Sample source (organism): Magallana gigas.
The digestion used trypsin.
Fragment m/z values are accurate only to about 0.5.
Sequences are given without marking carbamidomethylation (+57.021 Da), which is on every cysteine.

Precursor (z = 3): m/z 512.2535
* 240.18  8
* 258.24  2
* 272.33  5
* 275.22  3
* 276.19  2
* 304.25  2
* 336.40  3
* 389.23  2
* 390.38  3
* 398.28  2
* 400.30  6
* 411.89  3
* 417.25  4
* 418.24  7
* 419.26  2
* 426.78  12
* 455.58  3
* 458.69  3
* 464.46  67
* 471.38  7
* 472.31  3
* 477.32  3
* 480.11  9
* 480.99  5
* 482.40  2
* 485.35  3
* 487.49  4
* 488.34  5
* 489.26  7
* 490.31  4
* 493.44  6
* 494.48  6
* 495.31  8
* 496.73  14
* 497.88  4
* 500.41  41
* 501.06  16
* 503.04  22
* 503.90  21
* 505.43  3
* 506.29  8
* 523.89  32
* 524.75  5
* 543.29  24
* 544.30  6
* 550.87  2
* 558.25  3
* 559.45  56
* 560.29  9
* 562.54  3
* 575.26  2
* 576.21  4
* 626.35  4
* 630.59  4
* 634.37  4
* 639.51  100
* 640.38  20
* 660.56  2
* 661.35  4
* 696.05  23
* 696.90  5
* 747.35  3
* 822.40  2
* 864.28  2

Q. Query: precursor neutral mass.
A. 1533.739 Da = 3 × (m/z − 1.00728).

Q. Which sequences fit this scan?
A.
1) GSLCASCQKPITGR - confident

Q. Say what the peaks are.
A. b3-H2O 240.18, b3 258.24, b4 418.24, b4 isotope 419.26, y11^3 426.78, y12^3 464.46, y8^2 480.11, b5 489.26, b9^2 496.73, prec-H2O^3 506.29, y9^2 523.89, y5 543.29, y5 isotope 544.30, y10^2 559.45, b6 576.21, y11^2 639.51, y12^2 696.05, b8 864.28